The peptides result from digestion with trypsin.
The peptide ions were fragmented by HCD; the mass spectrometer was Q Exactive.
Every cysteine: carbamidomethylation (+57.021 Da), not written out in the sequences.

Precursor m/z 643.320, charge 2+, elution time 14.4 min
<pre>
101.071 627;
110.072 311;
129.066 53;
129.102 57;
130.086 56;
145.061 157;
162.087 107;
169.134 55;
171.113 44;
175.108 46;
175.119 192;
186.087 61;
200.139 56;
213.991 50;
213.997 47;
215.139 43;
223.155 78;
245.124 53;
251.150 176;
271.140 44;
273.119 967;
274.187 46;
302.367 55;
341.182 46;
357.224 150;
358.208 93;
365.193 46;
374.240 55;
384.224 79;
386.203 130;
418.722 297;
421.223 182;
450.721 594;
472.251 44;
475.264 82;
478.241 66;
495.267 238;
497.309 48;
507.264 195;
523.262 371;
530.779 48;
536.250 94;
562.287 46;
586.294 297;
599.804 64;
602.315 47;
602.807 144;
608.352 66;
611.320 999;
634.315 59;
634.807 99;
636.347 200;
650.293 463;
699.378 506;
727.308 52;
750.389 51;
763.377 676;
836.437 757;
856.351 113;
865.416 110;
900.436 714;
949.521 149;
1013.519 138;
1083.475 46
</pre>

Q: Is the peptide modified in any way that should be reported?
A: Affirmative: oxidation on M9.

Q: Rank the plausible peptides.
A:
* SGQIHLNDM(+15.99)VR (confidence 99%)

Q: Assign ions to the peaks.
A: 611.320 -> precursor-CH4SO²⁺; 273.119 -> b3; 836.437 -> y7-CH4SO; 900.436 -> y7; 763.377 -> y6; 101.071 -> immonium Q; 450.721 -> y7²⁺; 699.378 -> y6-CH4SO; 650.293 -> y5; 523.262 -> b5; 110.072 -> immonium H; 586.294 -> y5-CH4SO; 418.722 -> y7-CH4SO²⁺; 495.267 -> a5; 636.347 -> b6; 507.264 -> y8²⁺; 175.119 -> y1; 421.223 -> y3; 251.150 -> internal IH; 145.061 -> b2; 357.224 -> y3-CH4SO; 949.521 -> y8-CH4SO; 1013.519 -> y8; 386.203 -> b4; 865.416 -> b8; 634.807 -> precursor-NH3²⁺; 536.250 -> y4; 358.208 -> a4; 475.264 -> y8-CH4SO²⁺; 223.155 -> internal IH-CO; 608.352 -> a6; 599.804 -> y10²⁺; 186.087 -> internal GQ; 634.315 -> precursor-H2O²⁺; 245.124 -> a3; 750.389 -> b7; 562.287 -> y9-H2O²⁺; 274.187 -> y2; 365.193 -> internal HLN; 472.251 -> y4-CH4SO

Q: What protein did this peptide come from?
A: serine-type D-Ala-D-Ala carboxypeptidase (JBK99_02155, A0A4T1ZLM0), residues 123 to 133 (not unique: other genes encoding it, 1).

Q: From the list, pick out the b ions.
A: b2, b3, b4, b5, b6, b7 and b8.

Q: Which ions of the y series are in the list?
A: y1, y2, y3, y4, y5, y6, y7, y8 and y10.